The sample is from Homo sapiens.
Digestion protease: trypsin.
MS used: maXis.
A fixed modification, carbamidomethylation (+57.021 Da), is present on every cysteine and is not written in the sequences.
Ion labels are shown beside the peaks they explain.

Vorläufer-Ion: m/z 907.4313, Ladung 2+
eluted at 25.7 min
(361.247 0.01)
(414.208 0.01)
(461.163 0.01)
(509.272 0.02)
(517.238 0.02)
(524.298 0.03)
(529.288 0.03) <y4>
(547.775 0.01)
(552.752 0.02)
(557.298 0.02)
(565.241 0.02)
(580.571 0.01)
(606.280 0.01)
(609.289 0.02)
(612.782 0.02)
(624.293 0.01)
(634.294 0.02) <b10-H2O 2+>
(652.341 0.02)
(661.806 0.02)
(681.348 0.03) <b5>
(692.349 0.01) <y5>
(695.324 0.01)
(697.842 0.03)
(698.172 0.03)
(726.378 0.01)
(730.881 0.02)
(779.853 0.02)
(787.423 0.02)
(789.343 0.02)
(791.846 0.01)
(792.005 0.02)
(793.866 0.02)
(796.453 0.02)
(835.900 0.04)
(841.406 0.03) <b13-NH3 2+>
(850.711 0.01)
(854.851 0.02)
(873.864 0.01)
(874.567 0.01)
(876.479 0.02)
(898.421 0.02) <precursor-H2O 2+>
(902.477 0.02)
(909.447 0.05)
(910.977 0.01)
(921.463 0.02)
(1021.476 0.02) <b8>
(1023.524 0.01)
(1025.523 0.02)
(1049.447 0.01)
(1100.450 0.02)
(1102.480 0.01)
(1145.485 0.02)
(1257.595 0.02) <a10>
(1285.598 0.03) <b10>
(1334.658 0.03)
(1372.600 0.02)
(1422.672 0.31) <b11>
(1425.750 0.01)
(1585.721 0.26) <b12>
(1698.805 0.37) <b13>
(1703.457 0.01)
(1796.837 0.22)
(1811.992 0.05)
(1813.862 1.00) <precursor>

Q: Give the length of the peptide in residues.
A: 14 residues in total.

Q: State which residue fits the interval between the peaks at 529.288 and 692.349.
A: Gap: 163.061 | Match: tyrosine (Y) | Residue mass: 163.063

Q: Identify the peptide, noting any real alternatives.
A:
1. FFTREPQDTYHYLP - 0.99

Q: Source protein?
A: Clusterin (CLU, P10909), residues 195 to 208.

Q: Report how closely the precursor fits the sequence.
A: Calc. m/z 907.4308, error +0.5 ppm.

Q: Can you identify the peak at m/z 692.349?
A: m/z: 692.349 | Ion: y5 | Description: the last 5 residues (YHYLP), charge 1+

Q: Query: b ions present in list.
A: b5, b8, b10, b11, b12 and b13.